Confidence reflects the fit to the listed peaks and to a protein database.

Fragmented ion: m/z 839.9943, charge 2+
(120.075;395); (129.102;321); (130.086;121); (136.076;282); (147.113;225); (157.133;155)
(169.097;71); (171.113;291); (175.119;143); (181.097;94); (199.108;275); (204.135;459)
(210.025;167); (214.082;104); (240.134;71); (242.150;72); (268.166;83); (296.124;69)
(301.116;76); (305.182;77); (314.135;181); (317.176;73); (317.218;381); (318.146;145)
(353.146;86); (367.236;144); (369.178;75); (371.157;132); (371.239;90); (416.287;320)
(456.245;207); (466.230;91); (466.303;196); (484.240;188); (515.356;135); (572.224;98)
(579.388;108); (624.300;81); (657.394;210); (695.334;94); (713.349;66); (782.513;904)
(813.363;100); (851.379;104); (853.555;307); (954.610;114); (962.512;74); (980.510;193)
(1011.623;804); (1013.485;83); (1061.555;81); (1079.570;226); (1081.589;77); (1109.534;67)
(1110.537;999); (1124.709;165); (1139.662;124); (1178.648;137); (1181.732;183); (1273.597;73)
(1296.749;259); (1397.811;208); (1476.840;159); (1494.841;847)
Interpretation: ALPTDGIGTAPGLVVIGK
Reliability: very high
Modified residues: none | Calculated monoisotopic mass: 1677.9665 Da | Precursor error: +4.5 ppm | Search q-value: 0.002 | Measured neutral mass: 1677.974 Da | Peptide ends: one end was not made by the enzyme
Assigned peaks:
y1-H2O	129.102
y1-NH3	130.086
y1	147.113
a2	157.133
internal AP	169.097
internal GI	171.113
internal PT-H2O	181.097
internal PT	199.108
y2	204.135
internal PGL	268.166
internal PTD-H2O	296.124
internal PTD	314.135
y3	317.218
internal PGLV	367.236
internal PTDG	371.157
y4	416.287
internal PGLVV	466.303
internal PTDGI	484.240
y5	515.356
internal PGLVVI	579.388
y8	782.513
y9	853.555
y10	954.610
y11	1011.623
y12	1124.709
y13	1181.732
y14	1296.749
y15	1397.811
y16-H2O	1476.840
y16	1494.841

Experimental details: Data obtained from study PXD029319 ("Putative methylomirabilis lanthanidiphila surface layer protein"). The sample material stems from Candidatus Methylomirabilis lanthanidiphila. The study asks what gives Methylomirabilis lanthanidiphila its polygonal cell shape and identifies its surface layer (S-layer) protein. S-layer patches were enriched from an anaerobic methane-oxidizing bioreactor enrichment culture by SDS boiling and ultracentrifugation, then digested in solution and analysed by shotgun proteomics, including a check for glycosylation. Conditions of this sample: material: enriched S-layer patches from bioreactor enrichment culture; medium: nitrite mineral medium with methane; extract: S-layer enrichment (SDS boiling, ultracentrifugation). The proteins were cleaved with trypsin. Source instrument: Q Exactive.